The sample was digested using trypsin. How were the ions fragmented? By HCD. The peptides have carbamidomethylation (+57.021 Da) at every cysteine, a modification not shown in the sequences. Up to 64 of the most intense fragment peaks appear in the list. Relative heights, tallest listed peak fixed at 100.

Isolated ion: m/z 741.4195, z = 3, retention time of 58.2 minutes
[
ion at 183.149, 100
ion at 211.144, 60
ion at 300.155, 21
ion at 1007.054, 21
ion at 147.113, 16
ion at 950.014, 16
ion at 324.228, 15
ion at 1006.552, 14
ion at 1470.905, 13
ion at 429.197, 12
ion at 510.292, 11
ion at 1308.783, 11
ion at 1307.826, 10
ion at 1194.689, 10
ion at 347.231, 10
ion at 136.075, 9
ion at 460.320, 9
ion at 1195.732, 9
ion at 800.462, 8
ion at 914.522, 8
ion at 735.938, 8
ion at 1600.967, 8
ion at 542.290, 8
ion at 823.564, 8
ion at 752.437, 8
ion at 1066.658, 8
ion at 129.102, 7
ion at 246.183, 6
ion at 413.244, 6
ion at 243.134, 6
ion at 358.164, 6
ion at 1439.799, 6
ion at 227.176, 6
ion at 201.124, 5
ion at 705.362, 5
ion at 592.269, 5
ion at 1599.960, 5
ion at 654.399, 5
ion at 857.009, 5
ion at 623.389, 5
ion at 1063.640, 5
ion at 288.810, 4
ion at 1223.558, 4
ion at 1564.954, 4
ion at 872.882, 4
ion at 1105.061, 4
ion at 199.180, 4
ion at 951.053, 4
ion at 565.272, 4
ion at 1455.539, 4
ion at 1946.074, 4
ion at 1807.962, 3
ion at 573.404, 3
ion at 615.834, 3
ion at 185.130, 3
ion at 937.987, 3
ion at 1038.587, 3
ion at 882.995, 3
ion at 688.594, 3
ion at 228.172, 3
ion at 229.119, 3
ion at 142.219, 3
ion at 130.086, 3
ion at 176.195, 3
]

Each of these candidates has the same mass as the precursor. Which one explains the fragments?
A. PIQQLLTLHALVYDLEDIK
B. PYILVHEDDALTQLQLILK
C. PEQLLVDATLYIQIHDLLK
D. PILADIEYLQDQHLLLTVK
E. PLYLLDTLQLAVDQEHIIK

D, PILADIEYLQDQHLLLTVK. Matched fragment ions of the b and y series: 4 for A, 2 for B, 2 for C, 14 for D and 4 for E.

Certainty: near certain
Annotation: 129.102 [y1-H2O] | 130.086 [y1-NH3] | 136.075 [imm Y] | 147.113 [y1] | 183.149 [a2] | 185.130 [LA internal] | 199.180 [IL-CO internal] | 201.124 [TV internal] | 211.144 [b2] | 227.176 [IL internal] | 228.172 [y2-H2O] | 229.119 [DI internal] | 243.134 [IE internal] | 246.183 [y2] | 300.155 [LAD internal] | 324.228 [b3] | 347.231 [y3] | 358.164 [DIE internal] | 413.244 [ILAD internal] | 429.197 [ADIE internal] | 460.320 [y4] | 510.292 [b5] | 573.404 [y5] | 623.389 [b6] | 654.399 [y11²⁺] | 950.014 [y16²⁺] | 1006.552 [y17²⁺] | 1007.054 [y17²⁺ M+1] | 1038.587 [b18²⁺] | 1194.689 [y10]